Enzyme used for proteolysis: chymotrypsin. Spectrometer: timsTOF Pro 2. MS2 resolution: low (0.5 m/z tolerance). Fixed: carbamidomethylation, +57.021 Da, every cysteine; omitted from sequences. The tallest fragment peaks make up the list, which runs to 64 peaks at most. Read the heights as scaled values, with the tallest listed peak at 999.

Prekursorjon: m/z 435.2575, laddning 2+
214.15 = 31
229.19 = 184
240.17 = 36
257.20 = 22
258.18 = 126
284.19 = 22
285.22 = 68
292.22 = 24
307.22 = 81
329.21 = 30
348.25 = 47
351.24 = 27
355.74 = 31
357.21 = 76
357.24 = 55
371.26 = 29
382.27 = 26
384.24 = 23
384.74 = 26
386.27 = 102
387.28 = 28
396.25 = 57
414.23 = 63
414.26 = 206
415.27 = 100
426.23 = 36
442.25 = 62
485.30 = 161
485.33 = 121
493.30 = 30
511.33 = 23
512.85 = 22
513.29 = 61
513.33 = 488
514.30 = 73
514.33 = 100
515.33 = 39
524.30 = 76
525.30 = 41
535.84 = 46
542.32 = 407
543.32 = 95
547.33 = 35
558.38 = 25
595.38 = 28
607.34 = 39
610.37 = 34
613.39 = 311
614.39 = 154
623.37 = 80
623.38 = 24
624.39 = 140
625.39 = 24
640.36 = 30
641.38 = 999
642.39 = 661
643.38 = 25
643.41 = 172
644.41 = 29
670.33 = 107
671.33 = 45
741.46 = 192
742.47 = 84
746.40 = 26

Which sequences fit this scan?
DLQVGKPL, probability 90%

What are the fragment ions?
y2 or b2 229.19
a3 329.21
y4 414.26
a5 485.30
y5 513.33
y5 M+1 514.30
a6 613.39
b6-H2O 623.37
b6-NH3 or y6-NH3 624.39
y6 641.38

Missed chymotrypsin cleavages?
Cleavage was missed after L2, for a total of 1.